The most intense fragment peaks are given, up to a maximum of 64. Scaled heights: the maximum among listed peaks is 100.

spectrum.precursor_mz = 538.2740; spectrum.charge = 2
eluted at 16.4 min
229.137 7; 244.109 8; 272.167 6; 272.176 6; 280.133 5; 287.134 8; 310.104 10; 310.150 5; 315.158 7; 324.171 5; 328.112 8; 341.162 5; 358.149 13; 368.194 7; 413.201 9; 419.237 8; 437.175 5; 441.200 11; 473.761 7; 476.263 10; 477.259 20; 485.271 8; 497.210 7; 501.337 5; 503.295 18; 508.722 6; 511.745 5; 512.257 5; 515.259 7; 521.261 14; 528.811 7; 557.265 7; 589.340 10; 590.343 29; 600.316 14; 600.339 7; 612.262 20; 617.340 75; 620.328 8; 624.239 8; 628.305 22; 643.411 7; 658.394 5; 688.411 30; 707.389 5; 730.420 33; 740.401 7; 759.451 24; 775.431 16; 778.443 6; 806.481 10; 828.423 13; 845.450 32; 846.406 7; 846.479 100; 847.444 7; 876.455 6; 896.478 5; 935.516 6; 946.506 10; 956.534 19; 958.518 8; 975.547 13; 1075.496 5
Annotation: y4 at 503.295, y5 at 617.340, y6 at 730.420, y7 at 845.450, y8 at 946.506, y8^2+ at 473.761, y5-17 at 600.316, y7-17 at 828.423, b3-18 at 328.112, b4-18 at 441.200, b6-18 at 612.262, int NGW at 358.149
Candidates, best first:
1) ETDLNGWIK (prob. 99%)
Modified residues: none; Molecular formula: C48H74N12O16; Bond coverage: 5 of 8; Protein match: Actin-related protein 5 (ARP5, P53946); Species: Saccharomyces cerevisiae; Precursor neutral mass: 1074.533 Da

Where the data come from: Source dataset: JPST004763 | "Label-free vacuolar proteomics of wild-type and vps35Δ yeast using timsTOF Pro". Sample: Saccharomyces cerevisiae. Vacuoles were isolated from wild-type and vps35 deletion Saccharomyces cerevisiae grown to stationary phase and analysed by label-free proteomics. The aim was to identify retromer cargoes that accumulate in vacuoles when the retromer subunit Vps35 is missing. Sample details: strain: BY4741; material: isolated vacuoles; genotype: vps35 deletion; time: stationary phase. Enzymatic digestion was performed using trypsin. Spectra were acquired on timsTOF Pro.